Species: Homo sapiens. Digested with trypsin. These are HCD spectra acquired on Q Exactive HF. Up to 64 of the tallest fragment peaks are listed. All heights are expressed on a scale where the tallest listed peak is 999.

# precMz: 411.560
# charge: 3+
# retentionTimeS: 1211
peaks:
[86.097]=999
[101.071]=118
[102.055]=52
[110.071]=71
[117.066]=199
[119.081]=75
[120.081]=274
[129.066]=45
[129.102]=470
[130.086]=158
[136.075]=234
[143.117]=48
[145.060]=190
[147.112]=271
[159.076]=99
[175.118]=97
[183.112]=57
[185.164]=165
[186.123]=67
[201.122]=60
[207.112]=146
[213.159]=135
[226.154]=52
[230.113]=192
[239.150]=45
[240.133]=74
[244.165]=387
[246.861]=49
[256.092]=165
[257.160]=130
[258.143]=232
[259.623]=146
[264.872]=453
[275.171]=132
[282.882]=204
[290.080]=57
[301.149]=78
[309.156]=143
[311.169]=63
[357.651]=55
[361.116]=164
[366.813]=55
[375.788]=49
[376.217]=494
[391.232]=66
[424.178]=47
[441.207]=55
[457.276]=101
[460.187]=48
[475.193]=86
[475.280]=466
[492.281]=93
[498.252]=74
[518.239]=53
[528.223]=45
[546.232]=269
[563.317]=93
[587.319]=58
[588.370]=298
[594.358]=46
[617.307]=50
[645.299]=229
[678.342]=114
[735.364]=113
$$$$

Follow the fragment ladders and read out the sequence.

Precursor m/z = 411.560, charge = 3+, neutral mass = 1231.658 Da.

y fragments, read from the C-terminus, starting with one water and one proton (19.018):
y1 147.112: +128.094 = K
y2 275.171: +128.059 = Q
y3 376.217: +101.046 = T
y4 475.280: +99.063 = V
y5 588.370: +113.090 = L/I
From the last y ion to the intact peptide (MH+): 644.30 = residues left unassigned

In the b series, reading runs from the N-terminus and begins at a proton (1.007):
b2 186.123: +185.116 = a gap that fits G + K (order open)
b3 301.149: +115.026 = D
b4 475.193: +174.044 = C(+71.04)
b5 546.232: +71.039 = A
b6 645.299: +99.067 = V

These singly charged ions give only part of the sequence: [gap 185.116]DC[+71.0371]AVLVTQK. L = Leu or Ile.

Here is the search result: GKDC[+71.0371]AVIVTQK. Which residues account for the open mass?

185.116 Da is GK, whose residues add up to 185.116.
The peptide's calculated mass is 1231.659 Da.

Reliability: 0.99
Fragment assignments: 86.097 is imm L/I, 101.071 is imm Q, 129.102 is y1-H2O, 130.086 is y1-NH3, 147.112 is y1, 186.123 is b2, 257.160 is y2-H2O, 258.143 is y2-NH3, 275.171 is y2, 301.149 is b3, 361.116 is int(DC[+71.0371]A), 376.217 is y3, 457.276 is y4-H2O, 460.187 is int(DC[+71.0371]AV), 475.193 is b4, 475.280 is y4, 518.239 is a5, 528.223 is b5-H2O, 546.232 is b5, 588.370 is y5, 617.307 is a6, 645.299 is b6
Probably mixed in: SGDATFPK [z=2] - 145.060 is b2, 244.165 is y2, 391.232 is y3, 492.281 is y4, 563.317 is y5, 678.342 is y6, 735.364 is y7